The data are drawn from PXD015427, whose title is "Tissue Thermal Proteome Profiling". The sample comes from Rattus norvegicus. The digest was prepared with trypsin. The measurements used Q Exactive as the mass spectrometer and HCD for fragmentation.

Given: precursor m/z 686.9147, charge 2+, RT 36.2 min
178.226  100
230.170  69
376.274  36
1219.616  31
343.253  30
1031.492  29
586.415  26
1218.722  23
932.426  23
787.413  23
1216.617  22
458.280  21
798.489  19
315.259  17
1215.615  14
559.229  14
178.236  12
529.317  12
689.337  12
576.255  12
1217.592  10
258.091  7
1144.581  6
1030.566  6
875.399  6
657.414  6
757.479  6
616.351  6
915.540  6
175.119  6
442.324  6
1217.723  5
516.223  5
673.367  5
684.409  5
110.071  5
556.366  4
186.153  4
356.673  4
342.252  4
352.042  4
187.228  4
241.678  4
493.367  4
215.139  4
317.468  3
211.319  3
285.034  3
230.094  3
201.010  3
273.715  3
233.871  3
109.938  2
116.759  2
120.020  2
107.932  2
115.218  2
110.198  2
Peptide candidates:
* (tmt)-LDASGNPIK(tmt) | 99%
Modifications: a TMT 6/10/11-plex tag on the N-terminus and a TMT 6/10/11-plex tag on K9
Formula: C55[13C]8H107N13[15N]2O18
Theoretical neutral mass: 1371.8128 Da
Precursor mass error: +1.5 ppm
Matched intensity: 37%
Cleavages seen: 7 of 8
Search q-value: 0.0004
Source protein: Dynein axonemal heavy chain 17 (Dnah17, D4A599)
Organism: Rattus norvegicus
Residues the ladder does not order: P7-I8
Ion assignments: 376.274 -> y1, 586.415 -> y3, 757.479 -> y5, 915.540 -> y7, 1030.566 -> y8, 343.253 -> b1, 458.280 -> b2, 529.317 -> b3, 616.351 -> b4, 673.367 -> b5, 787.413 -> b6, 315.259 -> a1, 230.170 -> tag ion
Probable second peptide in the scan: (tmt)-LVGGEIPC(cam)SGR/2 at m/z 687.38, with 175.119 -> y1, 442.324 -> b2, 556.366 -> b4, 576.255 -> y5, 689.337 -> y6, 798.489 -> b6, 875.399 -> y8, 932.426 -> y9, 1031.492 -> y10